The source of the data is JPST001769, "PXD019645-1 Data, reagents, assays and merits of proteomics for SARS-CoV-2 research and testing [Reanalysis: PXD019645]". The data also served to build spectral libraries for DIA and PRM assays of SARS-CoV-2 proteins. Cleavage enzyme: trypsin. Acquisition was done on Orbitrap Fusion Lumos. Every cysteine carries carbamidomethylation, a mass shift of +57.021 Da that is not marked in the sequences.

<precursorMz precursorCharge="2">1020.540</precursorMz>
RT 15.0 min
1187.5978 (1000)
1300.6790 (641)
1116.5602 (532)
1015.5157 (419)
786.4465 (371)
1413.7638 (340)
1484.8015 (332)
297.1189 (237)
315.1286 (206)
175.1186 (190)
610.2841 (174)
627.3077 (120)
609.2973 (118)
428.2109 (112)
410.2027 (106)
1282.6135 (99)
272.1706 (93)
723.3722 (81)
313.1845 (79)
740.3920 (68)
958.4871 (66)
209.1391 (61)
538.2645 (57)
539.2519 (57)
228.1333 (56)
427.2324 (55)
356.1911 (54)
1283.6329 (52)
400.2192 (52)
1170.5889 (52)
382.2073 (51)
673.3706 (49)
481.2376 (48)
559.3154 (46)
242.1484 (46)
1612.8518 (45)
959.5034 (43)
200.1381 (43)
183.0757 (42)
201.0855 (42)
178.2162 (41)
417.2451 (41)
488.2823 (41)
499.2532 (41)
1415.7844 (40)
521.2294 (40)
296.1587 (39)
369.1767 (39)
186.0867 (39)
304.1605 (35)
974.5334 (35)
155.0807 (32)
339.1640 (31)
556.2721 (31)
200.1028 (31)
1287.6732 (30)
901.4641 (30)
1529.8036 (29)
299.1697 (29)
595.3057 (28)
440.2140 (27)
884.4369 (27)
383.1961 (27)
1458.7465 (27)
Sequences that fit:
- EANLQALIATGGDINAAIER, confident, 99%
Modifications: none | Monoisotopic mass: 2039.0647 Da | Share of listed intensity explained: 86% | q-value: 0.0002 | Neutral mass: 2039.065 Da | Residues whose order the peaks leave open: E1-A2
Identified fragments: y1 175.1186, b2-H2O 183.0757, internal AN 186.0867, internal QA 200.1028, internal NL-CO 200.1381, b2 201.0855, internal NL 228.1333, internal LQ 242.1484, b3-H2O 297.1189, internal ANL 299.1697, y2 304.1605, internal LQA 313.1845, b3 315.1286, internal NLQ 356.1911, y3-NH3 400.2192, b4-H2O 410.2027, y3 417.2451, b4 428.2109, y4 488.2823, y10-H2O 2+ 499.2532, b5-H2O 538.2645, b5-NH3 539.2519, b5 556.2721, y5 559.3154, b6-H2O 609.2973, b6-NH3 610.2841, b6 627.3077, y6 673.3706, b7-NH3 723.3722, b7 740.3920, y7 786.4465, y8-NH3 884.4369, y8 901.4641, y9 958.4871, y10 1015.5157, y11 1116.5602, y12-NH3 1170.5889, y12 1187.5978, y13 1300.6790, y14 1413.7638, y15 1484.8015, y16 1612.8518